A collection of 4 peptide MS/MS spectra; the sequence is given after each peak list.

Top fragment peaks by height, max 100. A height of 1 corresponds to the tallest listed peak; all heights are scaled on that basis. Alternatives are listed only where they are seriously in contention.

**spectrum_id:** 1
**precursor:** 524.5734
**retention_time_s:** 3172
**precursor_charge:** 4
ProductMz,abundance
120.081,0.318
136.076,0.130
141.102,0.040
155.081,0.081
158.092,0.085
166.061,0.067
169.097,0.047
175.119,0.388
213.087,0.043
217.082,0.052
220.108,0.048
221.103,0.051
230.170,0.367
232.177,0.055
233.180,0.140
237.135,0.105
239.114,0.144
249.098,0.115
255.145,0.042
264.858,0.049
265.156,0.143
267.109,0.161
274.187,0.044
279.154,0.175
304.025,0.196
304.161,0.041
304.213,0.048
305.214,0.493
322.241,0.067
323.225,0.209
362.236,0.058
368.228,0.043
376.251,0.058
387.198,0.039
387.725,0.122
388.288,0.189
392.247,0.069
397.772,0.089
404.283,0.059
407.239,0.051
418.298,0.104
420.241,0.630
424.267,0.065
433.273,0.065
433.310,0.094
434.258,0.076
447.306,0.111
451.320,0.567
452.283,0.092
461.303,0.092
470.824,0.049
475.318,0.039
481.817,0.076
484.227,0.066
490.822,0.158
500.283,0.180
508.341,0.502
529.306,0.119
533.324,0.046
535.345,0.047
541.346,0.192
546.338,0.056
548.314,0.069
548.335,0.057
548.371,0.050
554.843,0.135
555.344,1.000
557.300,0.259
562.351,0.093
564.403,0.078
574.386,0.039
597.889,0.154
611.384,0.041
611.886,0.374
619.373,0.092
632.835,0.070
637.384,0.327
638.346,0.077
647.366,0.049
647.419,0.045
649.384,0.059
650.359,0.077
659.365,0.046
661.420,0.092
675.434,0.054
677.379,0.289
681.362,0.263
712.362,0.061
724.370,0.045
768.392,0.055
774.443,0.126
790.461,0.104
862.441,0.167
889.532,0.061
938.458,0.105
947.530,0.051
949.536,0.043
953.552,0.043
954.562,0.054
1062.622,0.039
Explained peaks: 451.32: y1+; 508.34: y2+; 637.38: y3+; 774.44: y4+; 387.73: y4++; 397.77: b2++; 447.31: b3++; 490.82: b4++; 555.34: b5++; 611.89: b6++; 661.42: b7++; 433.31: y1-H2O+; 619.37: y3-H2O+; 481.82: b4-H2O++; 546.34: b5-H2O++; 305.21: cleaved tag
Possible identities:
- (tmtpro)-K(tmtpro)GVSEIVHEGK(tmtpro) (confidence 99%)
Source protein: Fatty acid-binding protein, liver (Fabp1, P02692); Location: 36-46; Measured neutral mass: 2094.264 Da; Order taken from the database: K1-G2

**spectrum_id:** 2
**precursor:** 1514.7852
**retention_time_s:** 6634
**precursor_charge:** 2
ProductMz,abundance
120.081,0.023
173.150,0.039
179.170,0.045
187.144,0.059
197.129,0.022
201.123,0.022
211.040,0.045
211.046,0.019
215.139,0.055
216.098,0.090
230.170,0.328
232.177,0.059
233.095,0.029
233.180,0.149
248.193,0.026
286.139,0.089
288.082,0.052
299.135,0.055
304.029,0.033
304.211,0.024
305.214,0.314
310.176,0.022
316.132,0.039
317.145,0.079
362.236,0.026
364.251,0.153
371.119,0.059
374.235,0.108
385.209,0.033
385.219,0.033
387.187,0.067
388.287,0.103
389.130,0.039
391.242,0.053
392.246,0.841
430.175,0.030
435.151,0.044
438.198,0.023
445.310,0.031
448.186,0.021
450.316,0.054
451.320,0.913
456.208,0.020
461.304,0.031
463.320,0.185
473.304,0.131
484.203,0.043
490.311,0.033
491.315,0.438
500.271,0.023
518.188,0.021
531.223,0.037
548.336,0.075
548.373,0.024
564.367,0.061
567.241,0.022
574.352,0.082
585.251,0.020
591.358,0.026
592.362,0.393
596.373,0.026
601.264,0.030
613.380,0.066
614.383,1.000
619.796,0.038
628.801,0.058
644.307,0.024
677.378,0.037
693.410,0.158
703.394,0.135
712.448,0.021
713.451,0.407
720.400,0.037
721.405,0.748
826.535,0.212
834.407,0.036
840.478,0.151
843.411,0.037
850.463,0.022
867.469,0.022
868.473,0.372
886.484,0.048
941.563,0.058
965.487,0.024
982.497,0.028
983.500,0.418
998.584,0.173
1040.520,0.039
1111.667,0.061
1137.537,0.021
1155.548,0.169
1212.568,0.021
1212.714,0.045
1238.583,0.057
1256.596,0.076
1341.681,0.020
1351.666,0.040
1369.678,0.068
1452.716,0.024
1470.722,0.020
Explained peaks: 451.32: y1+; 614.38: y2+; 713.45: y3+; 826.54: y4+; 941.56: y5+; 998.58: y6+; 1111.67: y7+; 1212.71: y8+; 392.25: b1+; 491.32: b2+; 592.36: b3+; 721.41: b4+; 868.47: b5+; 983.50: b6+; 1040.52: b7+; 1155.55: b8+; 1256.60: b9+; 1369.68: b10+; 1470.72: b11+; 596.37: y2-H2O+; 473.30: b2-H2O+; 574.35: b3-H2O+; 703.39: b4-H2O+; 850.46: b5-H2O+; 965.49: b6-H2O+; 1137.54: b8-H2O+; 1238.58: b9-H2O+; 1351.67: b10-H2O+; 1452.72: b11-H2O+; 364.25: a1+; 463.32: a2+; 564.37: a3+; 693.41: a4+; 840.48: a5+; 1341.68: a10+; 187.14: int TI-CO; 197.13: int TI-H2O; 201.12: int VT; 215.14: int TI; 216.10: int TN; 233.10: int TM; 286.14: int LGD; 288.08: int N(deam)GD; 299.14: int TNT-H2O; 317.15: int TNT; 385.21: int GDIV; 387.19: int GDTI; 389.13: int N(deam)GDT; 435.15: int FN(deam)GD; 448.19: int TNTM; 120.08: immonium F; 305.21: cleaved tag
Possible identities:
- (tmtpro)-SVTEFN(deam)GDTITNTMTLGDIVYK(tmtpro) (confidence 99%)
Source protein: Fatty acid-binding protein, liver (Fabp1, P02692); Location: 100-121; Measured neutral mass: 3027.556 Da; Order taken from the database: N12-M14

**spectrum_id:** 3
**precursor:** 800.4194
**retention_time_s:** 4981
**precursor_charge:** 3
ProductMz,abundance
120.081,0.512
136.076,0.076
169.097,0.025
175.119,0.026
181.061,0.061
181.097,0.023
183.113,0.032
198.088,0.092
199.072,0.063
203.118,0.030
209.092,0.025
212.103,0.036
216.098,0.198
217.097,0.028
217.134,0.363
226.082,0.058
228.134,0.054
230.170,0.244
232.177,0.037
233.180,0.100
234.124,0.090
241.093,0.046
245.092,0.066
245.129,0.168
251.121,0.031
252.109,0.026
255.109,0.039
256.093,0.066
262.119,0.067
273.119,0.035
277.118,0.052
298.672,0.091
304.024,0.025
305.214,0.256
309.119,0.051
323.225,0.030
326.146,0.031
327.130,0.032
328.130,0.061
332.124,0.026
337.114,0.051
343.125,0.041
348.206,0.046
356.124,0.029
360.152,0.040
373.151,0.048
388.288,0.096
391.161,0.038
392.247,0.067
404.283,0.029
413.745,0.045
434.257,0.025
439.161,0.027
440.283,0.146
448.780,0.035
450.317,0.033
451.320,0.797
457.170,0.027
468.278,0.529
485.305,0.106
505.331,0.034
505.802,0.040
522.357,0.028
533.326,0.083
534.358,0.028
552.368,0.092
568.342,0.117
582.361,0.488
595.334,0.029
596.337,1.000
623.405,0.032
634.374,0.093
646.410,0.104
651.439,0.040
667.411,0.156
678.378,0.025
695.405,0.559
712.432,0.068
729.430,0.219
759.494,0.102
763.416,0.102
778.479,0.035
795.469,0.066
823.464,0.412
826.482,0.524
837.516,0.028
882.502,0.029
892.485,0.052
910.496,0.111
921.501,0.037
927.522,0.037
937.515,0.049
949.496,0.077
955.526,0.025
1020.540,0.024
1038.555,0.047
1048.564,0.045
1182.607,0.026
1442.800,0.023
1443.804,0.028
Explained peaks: 451.32: y1+; 582.36: y2+; 729.43: y3+; 468.28: b1+; 596.34: b2+; 695.41: b3+; 823.46: b4+; 910.50: b5+; 1038.56: b6+; 678.38: b3-NH3+; 892.49: b5-H2O+; 1020.54: b6-H2O+; 440.28: a1+; 568.34: a2+; 667.41: a3+; 795.47: a4+; 882.50: a5+; 198.09: int QS-H2O; 216.10: int QS; 228.13: int QV; 234.12: int NF-CO; 262.12: int NF; 277.12: int FE; 373.15: int ENF-H2O; 391.16: int ENF; 120.08: immonium F; 136.08: immonium Y; 305.21: cleaved tag
Possible identities:
- (tmtpro)-YQVQSQENFEP(ox)FMK(tmtpro) (confidence 90%)
Source protein: Fatty acid-binding protein, liver (Fabp1, P02692); Location: 7-20; Measured neutral mass: 2398.236 Da; Order taken from the database: E7-P11

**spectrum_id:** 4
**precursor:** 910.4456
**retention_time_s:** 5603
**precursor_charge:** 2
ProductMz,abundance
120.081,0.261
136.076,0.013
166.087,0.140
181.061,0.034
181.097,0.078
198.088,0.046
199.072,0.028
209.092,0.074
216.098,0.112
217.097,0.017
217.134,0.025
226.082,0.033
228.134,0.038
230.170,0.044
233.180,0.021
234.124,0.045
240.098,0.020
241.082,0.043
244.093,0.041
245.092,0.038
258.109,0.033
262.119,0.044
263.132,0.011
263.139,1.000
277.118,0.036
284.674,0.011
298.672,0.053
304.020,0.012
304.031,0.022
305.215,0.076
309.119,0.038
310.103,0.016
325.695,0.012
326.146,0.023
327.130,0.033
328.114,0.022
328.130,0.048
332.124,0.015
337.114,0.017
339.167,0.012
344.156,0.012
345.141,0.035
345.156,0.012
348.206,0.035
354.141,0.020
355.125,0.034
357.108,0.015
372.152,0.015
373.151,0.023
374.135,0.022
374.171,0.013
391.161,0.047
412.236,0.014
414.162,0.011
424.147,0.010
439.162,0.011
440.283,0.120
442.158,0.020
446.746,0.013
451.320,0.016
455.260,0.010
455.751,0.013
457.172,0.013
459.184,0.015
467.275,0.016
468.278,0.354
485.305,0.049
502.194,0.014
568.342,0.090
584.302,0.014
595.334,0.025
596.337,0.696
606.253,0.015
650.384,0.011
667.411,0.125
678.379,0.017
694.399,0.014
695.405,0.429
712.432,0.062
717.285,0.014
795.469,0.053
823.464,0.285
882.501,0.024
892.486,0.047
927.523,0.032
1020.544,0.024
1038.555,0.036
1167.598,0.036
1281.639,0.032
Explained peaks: 166.09: y1+; 263.14: y2+; 468.28: b1+; 596.34: b2+; 695.41: b3+; 823.46: b4+; 1038.56: b6+; 1167.60: b7+; 1281.64: b8+; 374.17: y3-H2O+; 678.38: b3-NH3+; 892.49: b5-H2O+; 1020.54: b6-H2O+; 440.28: a1+; 568.34: a2+; 667.41: a3+; 795.47: a4+; 198.09: int QS-H2O; 216.10: int QS; 226.08: int EN-H2O; 228.13: int QV; 234.12: int NF-CO; 240.10: int QE-H2O; 244.09: int EN; 258.11: int QE; 262.12: int NF; 277.12: int FE; 326.15: int QSQ-H2O; 327.13: int SQE-H2O; 344.16: int QSQ; 345.14: int SQE; 354.14: int QEN-H2O; 372.15: int QEN; 373.15: int ENF-H2O; 391.16: int ENF; 459.18: int SQEN; 120.08: immonium F; 136.08: immonium Y; 305.22: cleaved tag
Possible identities:
- (tmtpro)-YQVQSQENFEPF (confidence 99%)
Source protein: Fatty acid-binding protein, liver (Fabp1, P02692); Location: 7-18; Measured neutral mass: 1818.877 Da; Order taken from the database: S5-Q6, F9-E10

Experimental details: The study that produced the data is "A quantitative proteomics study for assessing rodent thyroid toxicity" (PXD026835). Species sampled: Rattus norvegicus. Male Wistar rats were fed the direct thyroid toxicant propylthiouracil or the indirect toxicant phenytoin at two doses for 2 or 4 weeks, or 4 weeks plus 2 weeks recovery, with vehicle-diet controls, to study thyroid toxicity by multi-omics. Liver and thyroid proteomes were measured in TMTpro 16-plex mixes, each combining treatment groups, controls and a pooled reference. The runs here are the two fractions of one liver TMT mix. The enzyme used for digestion was trypsin. The instrument was Q Exactive HF, and the fragmentation method was HCD.